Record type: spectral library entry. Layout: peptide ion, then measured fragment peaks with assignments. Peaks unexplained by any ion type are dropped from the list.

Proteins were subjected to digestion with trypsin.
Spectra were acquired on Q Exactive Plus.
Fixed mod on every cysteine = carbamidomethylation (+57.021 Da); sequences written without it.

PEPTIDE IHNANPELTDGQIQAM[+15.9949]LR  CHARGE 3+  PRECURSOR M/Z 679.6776
m=175.120 h=174 <y1>
m=186.087 h=135 <int. NA>
m=215.139 h=65 <int. LT>
m=217.082 h=70 <int. TD>
m=227.103 h=193 <int. PE>
m=251.150 h=176 <b2>
m=288.203 h=88 <y2>
m=330.166 h=81 <int. LTD>
m=365.193 h=75 <b3>
m=380.174 h=98 <b7-NH3²⁺>
m=435.239 h=89 <y3>
m=436.230 h=117 <b4>
m=442.277 h=95 <y4-CH4SO>
m=506.275 h=460 <y4>
m=533.248 h=85 <b5-NH3>
m=550.274 h=880 <b5>
m=570.337 h=309 <y5-CH4SO>
m=634.334 h=1000 <y5>
m=647.324 h=111 <b6>
m=683.419 h=274 <y6-CH4SO>
m=747.417 h=565 <y6>
m=759.347 h=71 <b7-NH3>
m=776.367 h=996 <b7>
m=868.500 h=182 <y8-CH4SO>
m=875.473 h=109 <y7>
m=889.450 h=583 <b8>
m=915.467 h=105 <y8-NH3>
m=932.496 h=306 <y8>
m=972.490 h=101 <b9-H2O>
m=983.521 h=160 <y9-CH4SO>
m=990.505 h=153 <b9>
m=1030.507 h=75 <y9-NH3>
m=1047.531 h=165 <y9>
m=1084.576 h=132 <y10-CH4SO>
m=1148.573 h=318 <y10>
m=1162.556 h=75 <b11>
m=1290.605 h=300 <b12>
Reliability: 0.99

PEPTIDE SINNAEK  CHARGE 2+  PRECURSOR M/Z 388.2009
m=60.045 h=71 <a1>
m=84.045 h=19 <imm(E-H2O)>
m=84.082 h=131 <imm(K-NH3)>
m=86.097 h=166 <imm(L/I)>
m=87.056 h=59 <imm(N)>
m=101.108 h=12 <imm(K)>
m=102.056 h=27 <imm(E)>
m=129.103 h=146 <y1-H2O>
m=130.087 h=55 <y1-NH3>
m=147.113 h=165 <y1>
m=173.129 h=1000 <a2>
m=183.113 h=12 <b2-H2O>
m=201.124 h=116 <b2>
m=229.094 h=60 <int. NN>
m=258.144 h=46 <y2-H2O>
m=276.155 h=59 <y2>
m=300.130 h=72 <int. NNA>
m=347.193 h=58 <y3>
m=379.692 h=11 <precursor-NH3²⁺>
m=429.173 h=41 <int. NNAE>
m=444.209 h=13 <y4-NH3>
m=461.237 h=56 <y4>
m=558.252 h=86 <y5-NH3>
m=575.279 h=499 <y5>
m=688.365 h=30 <y6>
Reliability: 0.98